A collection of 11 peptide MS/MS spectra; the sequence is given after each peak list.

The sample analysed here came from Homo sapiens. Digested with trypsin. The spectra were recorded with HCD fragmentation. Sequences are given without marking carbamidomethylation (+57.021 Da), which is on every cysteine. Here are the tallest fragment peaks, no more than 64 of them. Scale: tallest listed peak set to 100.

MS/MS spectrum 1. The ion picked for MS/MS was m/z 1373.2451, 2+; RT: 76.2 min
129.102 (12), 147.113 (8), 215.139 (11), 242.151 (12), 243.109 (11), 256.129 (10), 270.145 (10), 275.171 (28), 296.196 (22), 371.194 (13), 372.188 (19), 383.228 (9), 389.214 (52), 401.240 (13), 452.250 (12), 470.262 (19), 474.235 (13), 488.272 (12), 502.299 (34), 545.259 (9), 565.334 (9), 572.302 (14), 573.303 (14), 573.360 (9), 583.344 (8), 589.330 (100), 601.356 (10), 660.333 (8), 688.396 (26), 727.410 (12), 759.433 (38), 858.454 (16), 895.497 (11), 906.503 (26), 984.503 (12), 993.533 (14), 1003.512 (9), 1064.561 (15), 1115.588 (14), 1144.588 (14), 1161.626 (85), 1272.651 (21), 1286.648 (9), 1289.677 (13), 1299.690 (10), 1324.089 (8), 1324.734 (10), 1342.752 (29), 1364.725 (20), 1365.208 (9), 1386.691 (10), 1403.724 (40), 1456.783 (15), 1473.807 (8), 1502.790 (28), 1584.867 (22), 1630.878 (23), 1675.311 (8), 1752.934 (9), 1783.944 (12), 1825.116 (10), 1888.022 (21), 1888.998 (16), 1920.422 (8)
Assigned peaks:
m/z 147.11: y1 +K
m/z 275.17: y3 +GA
m/z 389.21: y4 +N
m/z 502.30: y5 +L
m/z 589.33: y6 +S
m/z 688.40: y7 +V
m/z 759.43: y8 +A
m/z 906.50: y9 +F
m/z 993.53: y10 +S
m/z 1064.56: y11 +A
m/z 1161.63: y12 +P
m/z 1289.68: y13 +Q
m/z 1403.72: y14 +N
m/z 1502.79: y15 +V
m/z 1630.88: y16 +K
m/z 1888.02: y19 +SGL
m/z 215.14: b2 +LT
m/z 401.24: b4 +VS
m/z 488.27: b5 +S
m/z 601.36: b6 +L
m/z 858.45: b8 +QE
m/z 1115.59: b11 +SGL
m/z 1342.75: b13 +KV
m/z 1456.78: b14 +N
m/z 1584.87: b15 +Q
m/z 1752.93: b17 +PA
m/z 129.10: y1-18
m/z 372.19: y4-17
m/z 572.30: y6-17
m/z 1144.59: y12-17
m/z 1272.65: y13-17
m/z 1386.69: y14-17
m/z 1783.94: y18-17
m/z 296.20: b3-18
m/z 383.23: b4-18
m/z 470.26: b5-18
m/z 583.34: b6-18
m/z 984.50: b10-18
m/z 1324.73: b13-18
m/z 573.36: a6
m/z 1364.73: precursor-17(2+)
m/z 242.15: internal LQ
m/z 243.11: internal NQ
m/z 256.13: internal PAS
m/z 371.19: internal LQE
m/z 474.24: internal PASFA
m/z 573.30: internal PASFAV
Proposed peptides:
1. LTVSSLQESGLKVNQPASFAVSLNGAK	near certain, 99%
Backbone bonds with an ion: 20 of 26 | Source protein: Filamin-A (FLNA, P21333) | Species: Homo sapiens

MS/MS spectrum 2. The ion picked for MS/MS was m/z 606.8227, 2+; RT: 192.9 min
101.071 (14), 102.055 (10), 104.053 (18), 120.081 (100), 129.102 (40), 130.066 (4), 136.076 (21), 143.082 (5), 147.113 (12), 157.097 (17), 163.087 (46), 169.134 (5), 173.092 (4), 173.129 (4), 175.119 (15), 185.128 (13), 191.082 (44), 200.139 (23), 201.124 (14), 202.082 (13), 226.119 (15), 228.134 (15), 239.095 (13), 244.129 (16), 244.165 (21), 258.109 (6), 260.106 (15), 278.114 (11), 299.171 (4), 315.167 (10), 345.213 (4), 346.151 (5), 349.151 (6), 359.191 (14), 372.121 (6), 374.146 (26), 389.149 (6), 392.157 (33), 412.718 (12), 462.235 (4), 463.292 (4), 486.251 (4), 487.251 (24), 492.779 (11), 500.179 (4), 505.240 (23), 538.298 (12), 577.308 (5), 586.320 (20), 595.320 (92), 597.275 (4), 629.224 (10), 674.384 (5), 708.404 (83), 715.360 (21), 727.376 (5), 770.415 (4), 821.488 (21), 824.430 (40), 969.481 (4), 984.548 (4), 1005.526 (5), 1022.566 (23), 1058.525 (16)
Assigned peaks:
m/z 175.12: y1 +R
m/z 538.30: y4 +TVY
m/z 595.32: y5 +G
m/z 708.40: y6 +L
m/z 821.49: y7 +L
m/z 1022.57: y9 +SN
m/z 191.08: b1 +[Carbamyl]-F
m/z 278.11: b2 +S
m/z 392.16: b3 +N
m/z 505.24: b4 +L
m/z 577.31: y5-18
m/z 260.11: b2-18
m/z 374.15: b3-18
m/z 163.09: a1
m/z 173.13: internal TV-28
m/z 200.14: internal NL-28
m/z 201.12: internal TV
m/z 202.08: internal SN
m/z 228.13: internal NL
m/z 315.17: internal SNL
m/z 120.08: immonium F
m/z 136.08: immonium Y
Proposed peptides:
1. [Carbamyl]-FSNLLGTVYR	near certain, 99%
Backbone bonds with an ion: 7 of 9 | Source protein: Periodic tryptophan protein 2 homolog (PWP2, Q15269) | Species: Homo sapiens

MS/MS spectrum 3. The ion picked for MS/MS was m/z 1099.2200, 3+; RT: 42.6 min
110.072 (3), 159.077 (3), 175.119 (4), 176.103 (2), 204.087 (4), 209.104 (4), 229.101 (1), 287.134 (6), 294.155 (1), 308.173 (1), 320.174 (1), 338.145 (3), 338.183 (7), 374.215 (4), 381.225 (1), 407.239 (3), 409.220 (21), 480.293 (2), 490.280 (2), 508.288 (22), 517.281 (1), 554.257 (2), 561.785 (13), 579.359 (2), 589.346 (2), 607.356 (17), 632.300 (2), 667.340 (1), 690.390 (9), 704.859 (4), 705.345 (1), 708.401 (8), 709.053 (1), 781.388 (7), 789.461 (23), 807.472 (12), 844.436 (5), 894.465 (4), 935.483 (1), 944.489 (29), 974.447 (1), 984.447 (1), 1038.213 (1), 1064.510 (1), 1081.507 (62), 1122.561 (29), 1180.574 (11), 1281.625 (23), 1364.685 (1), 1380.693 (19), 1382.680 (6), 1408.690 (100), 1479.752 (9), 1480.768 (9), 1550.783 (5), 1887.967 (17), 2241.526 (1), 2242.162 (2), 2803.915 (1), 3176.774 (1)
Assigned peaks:
m/z 175.12: y1 +R
m/z 374.22: y3 +AQ
m/z 984.45: y8
m/z 1081.51: y9 +P
m/z 1180.57: y10 +V
m/z 1281.63: y11 +T
m/z 1380.69: y12 +V
m/z 1479.75: y13 +V
m/z 1550.78: y14 +A
m/z 844.44: y15(2+) +H
m/z 1887.97: y17 +VT
m/z 944.49: y17(2+)
m/z 704.86: b12(2+)
m/z 935.48: y17-18(2+)
m/z 1480.77: y27-18(2+)
m/z 632.30: b11-17(2+)
m/z 209.10: internal HA
m/z 308.17: internal HAV
m/z 320.17: internal VTH-18
m/z 338.18: internal VTH
m/z 407.24: internal HAVV
m/z 409.22: internal VTHA
m/z 110.07: immonium H
Proposed peptides:
1. [Acetyl]-M[Oxidation]KETAEAYLGKKVTHAVVTVPAYFNDAQR	very likely, 90%
Backbone bonds with an ion: 11 of 28 | Source protein: Endoplasmic reticulum chaperone BiP (HSPA5, P11021) | Species: Homo sapiens

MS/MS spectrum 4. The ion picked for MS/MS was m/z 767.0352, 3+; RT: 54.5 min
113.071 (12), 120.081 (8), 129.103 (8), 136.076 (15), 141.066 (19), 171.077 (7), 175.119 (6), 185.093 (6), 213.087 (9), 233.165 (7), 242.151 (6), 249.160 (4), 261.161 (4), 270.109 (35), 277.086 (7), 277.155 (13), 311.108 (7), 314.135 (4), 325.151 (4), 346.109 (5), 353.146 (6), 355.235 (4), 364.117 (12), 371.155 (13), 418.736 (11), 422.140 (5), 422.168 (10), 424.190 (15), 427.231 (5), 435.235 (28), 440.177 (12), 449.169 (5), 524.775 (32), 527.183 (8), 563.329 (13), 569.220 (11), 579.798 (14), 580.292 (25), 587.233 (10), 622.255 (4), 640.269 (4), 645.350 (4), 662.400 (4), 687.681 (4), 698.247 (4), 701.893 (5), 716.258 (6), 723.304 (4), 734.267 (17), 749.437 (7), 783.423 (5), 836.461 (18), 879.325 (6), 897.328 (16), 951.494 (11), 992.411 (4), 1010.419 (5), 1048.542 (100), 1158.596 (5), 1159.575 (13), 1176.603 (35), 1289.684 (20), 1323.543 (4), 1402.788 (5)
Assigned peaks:
m/z 175.12: y1 +R
m/z 435.24: y3 +PY
m/z 563.33: y4 +K
m/z 662.40: y5 +V
m/z 749.44: y6 +S
m/z 836.46: y7 +S
m/z 418.74: y7(2+)
m/z 951.49: y8 +D
m/z 1048.54: y9 +P
m/z 524.78: y9(2+)
m/z 1176.60: y10 +Q
m/z 1289.68: y11 +I
m/z 645.35: y11(2+)
m/z 1402.79: y12 +L
m/z 701.89: y12(2+)
m/z 783.42: y13(2+) +Y
m/z 734.27: b7
m/z 897.33: b8 +Y
m/z 1010.42: b9 +L
m/z 1158.60: y10-18
m/z 1159.58: y10-17
m/z 579.80: y10-18(2+)
m/z 580.29: y10-17(2+)
m/z 716.26: b7-18
m/z 879.33: b8-18
m/z 992.41: b9-18
m/z 185.09: internal PD-28
m/z 213.09: internal PD
m/z 242.15: internal IQ
m/z 249.16: internal YL-28
m/z 277.16: internal YL
m/z 355.24: internal LIQ
m/z 449.17: internal TSEM
m/z 136.08: immonium Y
Proposed peptides:
1. [Acetyl]-GGETSEMYLIQPDSSVKPYR	near certain, 99%
Backbone bonds with an ion: 12 of 19 | Source protein: Fibrinogen beta chain (FGB, P02675) | Species: Homo sapiens

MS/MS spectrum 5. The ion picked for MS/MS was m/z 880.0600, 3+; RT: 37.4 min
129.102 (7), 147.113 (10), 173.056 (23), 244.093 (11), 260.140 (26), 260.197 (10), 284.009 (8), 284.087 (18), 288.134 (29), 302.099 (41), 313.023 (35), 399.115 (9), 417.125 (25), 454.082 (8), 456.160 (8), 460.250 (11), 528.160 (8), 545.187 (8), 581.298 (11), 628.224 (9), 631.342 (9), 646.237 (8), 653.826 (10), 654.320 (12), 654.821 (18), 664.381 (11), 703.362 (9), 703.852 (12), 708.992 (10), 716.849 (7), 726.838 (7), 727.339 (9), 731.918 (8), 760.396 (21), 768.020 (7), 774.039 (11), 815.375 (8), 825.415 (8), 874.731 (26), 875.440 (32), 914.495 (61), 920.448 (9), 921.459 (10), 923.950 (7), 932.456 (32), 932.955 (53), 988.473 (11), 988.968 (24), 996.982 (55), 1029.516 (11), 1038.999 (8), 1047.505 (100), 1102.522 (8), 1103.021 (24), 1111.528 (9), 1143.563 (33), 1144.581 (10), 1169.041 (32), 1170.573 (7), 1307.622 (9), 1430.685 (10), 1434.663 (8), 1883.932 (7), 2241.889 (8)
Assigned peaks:
m/z 147.11: y1 +K
m/z 581.30: y5
m/z 1307.62: y12
m/z 654.32: y12(2+)
m/z 703.85: y13(2+) +V
m/z 760.40: y14(2+) +L
m/z 875.44: y16(2+) +TE
m/z 932.96: y17(2+) +D
m/z 996.98: y18(2+) +Q
m/z 1047.51: y19(2+) +T
m/z 1111.53: y20(2+) +Q
m/z 1169.04: y21(2+) +D
m/z 173.06: b2 +DG
m/z 302.10: b3 +E
m/z 417.13: b4 +D
m/z 545.19: b5 +Q
m/z 646.24: b6 +T
m/z 129.10: y1-18
m/z 923.95: y17-18(2+)
m/z 988.47: y18-17(2+)
m/z 1039.00: y19-17(2+)
m/z 1102.52: y20-18(2+)
m/z 1103.02: y20-17(2+)
m/z 284.09: b3-18
m/z 399.12: b4-18
m/z 528.16: b5-17
m/z 628.22: b6-18
m/z 244.09: internal DQ
m/z 654.82: y12(2+) iso1
m/z 988.97: y18-17(2+) iso1
Proposed peptides:
1. DGEDQTQDTELVETRPAGDGTFQ[Deamidated]K	near certain, 99%
Backbone bonds with an ion: 12 of 23

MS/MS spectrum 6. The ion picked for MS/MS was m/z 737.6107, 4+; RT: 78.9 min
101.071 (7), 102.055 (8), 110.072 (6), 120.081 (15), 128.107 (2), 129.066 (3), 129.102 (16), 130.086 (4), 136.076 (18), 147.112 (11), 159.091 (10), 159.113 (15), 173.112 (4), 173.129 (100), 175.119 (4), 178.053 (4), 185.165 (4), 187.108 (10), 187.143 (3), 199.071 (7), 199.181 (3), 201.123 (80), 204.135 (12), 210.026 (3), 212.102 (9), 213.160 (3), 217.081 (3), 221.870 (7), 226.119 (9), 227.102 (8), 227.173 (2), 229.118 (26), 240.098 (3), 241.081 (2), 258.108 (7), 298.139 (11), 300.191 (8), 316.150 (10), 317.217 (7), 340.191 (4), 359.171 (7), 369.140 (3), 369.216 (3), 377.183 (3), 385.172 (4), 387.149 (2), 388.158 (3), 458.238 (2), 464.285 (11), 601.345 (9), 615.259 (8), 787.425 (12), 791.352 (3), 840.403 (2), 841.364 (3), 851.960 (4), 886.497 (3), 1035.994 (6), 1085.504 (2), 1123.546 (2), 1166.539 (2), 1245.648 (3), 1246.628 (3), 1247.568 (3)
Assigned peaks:
m/z 147.11: y1 +K
m/z 204.14: y2 +G
m/z 317.22: y3 +L
m/z 159.11: y3(2+)
m/z 464.29: y4 +F
m/z 601.35: y5 +H
m/z 787.43: y6 +W
m/z 886.50: y7 +V
m/z 1035.99: y17(2+)
m/z 1166.54: y20(2+) +SSS
m/z 201.12: b2 +SL
m/z 300.19: b3 +V
m/z 129.10: y1-18
m/z 130.09: y1-17
m/z 187.11: y2-17
m/z 173.13: a2
m/z 185.17: internal LV-28
m/z 199.07: internal ES-18
m/z 212.10: internal PN
m/z 213.16: internal LV
m/z 217.08: internal ES
m/z 229.12: internal VE
m/z 240.10: internal EQ-18
m/z 258.11: internal EQ
m/z 298.14: internal VES-18
m/z 316.15: internal VES
m/z 369.14: internal EEQ-18
m/z 387.15: internal EEQ
m/z 101.07: immonium Q
m/z 102.06: immonium E
m/z 110.07: immonium H
m/z 120.08: immonium F
m/z 159.09: immonium W
Proposed peptides:
1. SLVESVSSSPNKESNEEEQVWHFLGK isolated at M+1	very likely, 90%
Backbone bonds with an ion: 11 of 25 | Source protein: Inorganic pyrophosphatase 2, mitochondrial (PPA2, Q9H2U2) | Species: Homo sapiens

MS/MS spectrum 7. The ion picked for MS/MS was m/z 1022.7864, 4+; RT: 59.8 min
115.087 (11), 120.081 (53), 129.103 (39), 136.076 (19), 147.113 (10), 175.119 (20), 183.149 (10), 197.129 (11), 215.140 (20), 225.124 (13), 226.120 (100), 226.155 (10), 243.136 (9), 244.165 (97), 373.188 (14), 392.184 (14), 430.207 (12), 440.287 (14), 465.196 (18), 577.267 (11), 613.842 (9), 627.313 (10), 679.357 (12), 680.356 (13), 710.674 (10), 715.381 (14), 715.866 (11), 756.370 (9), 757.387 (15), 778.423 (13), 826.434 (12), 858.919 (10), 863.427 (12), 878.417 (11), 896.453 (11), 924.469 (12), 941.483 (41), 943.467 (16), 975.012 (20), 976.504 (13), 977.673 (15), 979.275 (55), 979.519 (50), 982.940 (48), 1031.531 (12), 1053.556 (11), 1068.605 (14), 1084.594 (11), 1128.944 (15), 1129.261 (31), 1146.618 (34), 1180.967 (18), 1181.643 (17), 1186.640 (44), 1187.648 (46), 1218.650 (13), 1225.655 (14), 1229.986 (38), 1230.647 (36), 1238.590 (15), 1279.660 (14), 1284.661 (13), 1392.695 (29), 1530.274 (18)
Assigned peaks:
m/z 147.11: y1 +K
m/z 244.17: y2 +P
m/z 440.29: y4 +PV
m/z 941.48: y9
m/z 1225.66: y12 +GVK
m/z 715.38: y14(2+) +FG
m/z 1128.94: y29(3+)
m/z 1180.97: y31(3+) +GV
m/z 1229.99: y32(3+) +F
m/z 129.10: y1-18
m/z 226.16: y2-18
m/z 373.19: internal PQF
m/z 392.18: internal YID
m/z 430.21: internal PQFG
m/z 120.08: immonium F
m/z 136.08: immonium Y
Proposed peptides:
1. SSPQFGVTLLTYELLQRWFYIDFGGVKPMGSEPVPK isolated at M+1	very likely, 90%
Backbone bonds with an ion: 9 of 35 | Source protein: Electrogenic aspartate/glutamate antiporter SLC25A13, mitochondrial (SLC25A13, Q9UJS0) | Species: Homo sapiens

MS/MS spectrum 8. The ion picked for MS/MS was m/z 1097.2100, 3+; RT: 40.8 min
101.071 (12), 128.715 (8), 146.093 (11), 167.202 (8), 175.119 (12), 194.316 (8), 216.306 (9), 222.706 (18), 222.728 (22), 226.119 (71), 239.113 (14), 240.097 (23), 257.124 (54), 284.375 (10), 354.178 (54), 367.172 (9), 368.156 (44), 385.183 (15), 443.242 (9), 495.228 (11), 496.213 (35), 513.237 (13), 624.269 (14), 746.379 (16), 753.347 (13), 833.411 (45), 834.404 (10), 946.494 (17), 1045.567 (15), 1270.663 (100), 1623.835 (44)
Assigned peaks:
m/z 175.12: y1 +R
m/z 746.38: y7
m/z 833.41: y8 +S
m/z 946.49: y9 +L
m/z 1045.57: y10 +V
m/z 1270.66: y12 +PQ
m/z 1623.84: y15 +PQQ
m/z 257.12: b2 +QQ
m/z 385.18: b3 +Q
m/z 513.24: b4 +Q
m/z 239.11: b2-18
m/z 240.10: b2-17
m/z 367.17: b3-18
m/z 368.16: b3-17
m/z 495.23: b4-18
m/z 496.21: b4-17
m/z 624.27: b5-17
m/z 101.07: a1
m/z 226.12: internal QP
m/z 354.18: internal QQP
Proposed peptides:
1. QQQQQQQQQQQQQPQQPQVLSSEGGQLR isolated at M+1	very likely, 90%
Backbone bonds with an ion: 10 of 27 | Source protein: DNA polymerase subunit gamma-1 (POLG, P54098) | Species: Homo sapiens

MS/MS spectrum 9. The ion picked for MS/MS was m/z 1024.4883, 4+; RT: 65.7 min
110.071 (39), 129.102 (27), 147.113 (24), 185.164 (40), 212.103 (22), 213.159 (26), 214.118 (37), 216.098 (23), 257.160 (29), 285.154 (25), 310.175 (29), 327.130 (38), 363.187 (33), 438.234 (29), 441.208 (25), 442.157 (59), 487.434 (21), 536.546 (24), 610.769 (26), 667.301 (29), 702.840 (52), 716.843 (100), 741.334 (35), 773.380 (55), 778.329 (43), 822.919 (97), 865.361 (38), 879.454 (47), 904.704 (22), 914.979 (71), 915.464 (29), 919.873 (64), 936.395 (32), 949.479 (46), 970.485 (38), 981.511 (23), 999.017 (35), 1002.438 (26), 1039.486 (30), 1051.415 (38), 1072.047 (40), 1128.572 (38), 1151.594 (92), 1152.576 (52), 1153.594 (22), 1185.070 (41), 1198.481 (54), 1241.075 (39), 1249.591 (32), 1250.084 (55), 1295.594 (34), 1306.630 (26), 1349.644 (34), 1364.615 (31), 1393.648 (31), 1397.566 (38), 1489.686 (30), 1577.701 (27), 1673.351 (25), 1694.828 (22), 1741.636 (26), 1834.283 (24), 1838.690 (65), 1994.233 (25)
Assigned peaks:
m/z 147.11: y1 +K
m/z 363.19: y3 +SE
m/z 778.33: y6 +HYD
m/z 865.36: y7 +S
m/z 936.40: y8 +A
m/z 1051.42: y9 +D
m/z 1198.48: y10 +F
m/z 1397.57: y12 +AQ
m/z 919.87: y16(2+)
m/z 213.16: b2 +LV
m/z 1295.59: b12
m/z 716.84: b13(2+) +H
m/z 773.38: b14(2+) +L
m/z 822.92: b15(2+) +V
m/z 879.45: b16(2+) +I
m/z 914.98: b17(2+) +A
m/z 1072.05: b20(2+) +SVQ
m/z 1128.57: b21(2+) +L
m/z 129.10: y1-18
m/z 949.48: b18-18(2+)
m/z 999.02: b19-18(2+)
m/z 185.16: a2
m/z 327.13: internal PND
m/z 110.07: immonium H
Proposed peptides:
1. LVLGTHTSDEQNHLVIASVQLPNDDAQFDASHYDSEK isolated at M+1	very likely, 85%
Backbone bonds with an ion: 17 of 36 | Source protein: Histone-binding protein RBBP4 (RBBP4, Q09028) | Species: Homo sapiens
Probably mixed in: VGGASSLENTVDLHISNSHPLSLTSDQYK (3+), giving b3 214.12, b4 285.15, y2 310.18, y3 438.23, y6 741.33, b17 1694.83

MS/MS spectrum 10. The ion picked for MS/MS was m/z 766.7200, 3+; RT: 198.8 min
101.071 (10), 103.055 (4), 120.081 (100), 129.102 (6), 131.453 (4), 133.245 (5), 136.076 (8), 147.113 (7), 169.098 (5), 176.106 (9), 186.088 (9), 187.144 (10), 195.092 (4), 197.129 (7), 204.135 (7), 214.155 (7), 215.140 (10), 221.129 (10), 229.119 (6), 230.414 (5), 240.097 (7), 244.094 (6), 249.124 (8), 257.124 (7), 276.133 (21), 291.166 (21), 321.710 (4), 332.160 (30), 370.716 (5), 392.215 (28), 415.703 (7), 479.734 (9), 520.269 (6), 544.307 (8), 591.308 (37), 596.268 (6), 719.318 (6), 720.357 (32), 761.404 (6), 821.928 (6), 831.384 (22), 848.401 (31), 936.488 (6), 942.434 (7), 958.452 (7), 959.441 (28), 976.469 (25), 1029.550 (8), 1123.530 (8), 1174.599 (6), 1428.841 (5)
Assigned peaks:
m/z 147.11: y1 +K
m/z 204.14: y2 +G
m/z 291.17: y3 +S
m/z 392.22: y4 +T
m/z 520.27: y5 +Q
m/z 591.31: y6 +A
m/z 720.36: y7 +E
m/z 848.40: y8 +Q
m/z 976.47: y9 +Q
m/z 1123.53: y10 +F
m/z 249.12: b2 +FT
m/z 1174.60: b11
m/z 129.10: y1-18
m/z 831.38: y8-17
m/z 415.70: y8-18(2+)
m/z 958.45: y9-18
m/z 959.44: y9-17
m/z 479.73: y9-18(2+)
m/z 332.16: b3-18
m/z 544.31: b5-18
m/z 221.13: a2
m/z 186.09: internal AN
m/z 187.14: internal TL-28
m/z 197.13: internal TL-18
m/z 215.14: internal TL
m/z 229.12: internal DL
m/z 244.09: internal QD
m/z 257.12: internal QQ
m/z 276.13: internal FQ
m/z 101.07: immonium Q
m/z 120.08: immonium F
Proposed peptides:
1. FTTLVQDLANAFQQEAQTSGK isolated at M+1	very likely, 90%
Backbone bonds with an ion: 11 of 20 | Source protein: Chitotriosidase-1 (CHIT1, Q13231) | Species: Homo sapiens

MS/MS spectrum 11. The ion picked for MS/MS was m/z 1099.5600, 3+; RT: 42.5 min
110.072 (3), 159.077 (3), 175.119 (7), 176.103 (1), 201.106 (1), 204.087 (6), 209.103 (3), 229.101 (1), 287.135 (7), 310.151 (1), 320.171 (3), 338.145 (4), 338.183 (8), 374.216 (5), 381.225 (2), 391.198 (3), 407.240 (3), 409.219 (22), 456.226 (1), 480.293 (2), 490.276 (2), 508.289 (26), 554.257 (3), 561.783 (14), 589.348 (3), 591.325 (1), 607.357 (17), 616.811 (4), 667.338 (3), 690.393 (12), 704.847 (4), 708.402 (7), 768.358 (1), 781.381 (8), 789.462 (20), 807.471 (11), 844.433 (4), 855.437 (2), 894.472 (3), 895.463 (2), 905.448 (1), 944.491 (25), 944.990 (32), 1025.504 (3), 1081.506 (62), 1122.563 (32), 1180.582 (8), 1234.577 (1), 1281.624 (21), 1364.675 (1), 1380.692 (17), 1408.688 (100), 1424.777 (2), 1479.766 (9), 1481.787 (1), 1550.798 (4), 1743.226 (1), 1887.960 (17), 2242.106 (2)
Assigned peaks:
m/z 175.12: y1 +R
m/z 374.22: y3 +AQ
m/z 1081.51: y9
m/z 1180.58: y10 +V
m/z 1380.69: y12 +VT
m/z 1479.77: y13 +V
m/z 1550.80: y14 +A
m/z 844.43: y15(2+) +H
m/z 1887.96: y17 +VT
m/z 944.49: y17(2+)
m/z 1281.62: b11
m/z 310.15: internal THA
m/z 320.17: internal VTH-18
m/z 338.18: internal VTH
m/z 407.24: internal HAVV
m/z 409.22: internal VTHA
m/z 110.07: immonium H
m/z 944.99: y17(2+) iso1
Proposed peptides:
1. [Carbamyl]-M[Oxidation]KETAEAYLGKKVTHAVVTVPAYFNDAQR	very likely, 90%
Backbone bonds with an ion: 10 of 28 | Source protein: Endoplasmic reticulum chaperone BiP (HSPA5, P11021) | Species: Homo sapiens